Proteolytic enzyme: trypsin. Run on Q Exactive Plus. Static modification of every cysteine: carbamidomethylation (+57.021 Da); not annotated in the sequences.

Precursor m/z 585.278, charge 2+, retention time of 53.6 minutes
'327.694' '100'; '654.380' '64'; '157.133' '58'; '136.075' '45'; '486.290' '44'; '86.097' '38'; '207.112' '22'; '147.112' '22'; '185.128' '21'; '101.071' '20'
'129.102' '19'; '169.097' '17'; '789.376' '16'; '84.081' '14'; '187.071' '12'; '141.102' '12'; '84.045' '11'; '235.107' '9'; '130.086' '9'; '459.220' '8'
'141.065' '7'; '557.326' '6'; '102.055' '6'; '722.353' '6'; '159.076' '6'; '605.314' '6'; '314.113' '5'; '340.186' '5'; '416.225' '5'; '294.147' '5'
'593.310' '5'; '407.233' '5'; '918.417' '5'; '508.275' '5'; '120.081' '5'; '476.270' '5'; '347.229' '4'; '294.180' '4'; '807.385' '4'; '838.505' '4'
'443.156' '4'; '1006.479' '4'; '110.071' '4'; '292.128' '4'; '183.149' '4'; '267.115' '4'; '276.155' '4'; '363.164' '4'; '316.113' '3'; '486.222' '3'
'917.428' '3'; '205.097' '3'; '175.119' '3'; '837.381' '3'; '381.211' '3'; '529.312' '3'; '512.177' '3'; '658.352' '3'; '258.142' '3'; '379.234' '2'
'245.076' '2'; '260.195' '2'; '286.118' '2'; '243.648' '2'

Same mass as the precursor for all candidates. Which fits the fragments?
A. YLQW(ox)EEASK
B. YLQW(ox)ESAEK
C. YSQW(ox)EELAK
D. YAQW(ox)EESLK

Candidate D. How many b and y ions match? 2 for A, 3 for B, 2 for C and 9 for D.

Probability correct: 0.90
Ions assigned: {"84.045": "E-H2O immonium", "84.081": "K-NH3 immonium", "86.097": "L/I immonium", "101.071": "Q immonium", "102.055": "E immonium", "129.102": "y1-H2O", "130.086": "y1-NH3", "136.075": "Y immonium", "147.112": "y1", "207.112": "a2", "235.107": "b2", "260.195": "y2", "347.229": "y3", "363.164": "b3", "459.220": "y7-H2O++", "476.270": "y4", "605.314": "y5", "789.376": "y6-H2O", "807.385": "y6", "917.428": "y7-H2O", "918.417": "y7-NH3", "1006.479": "y8"}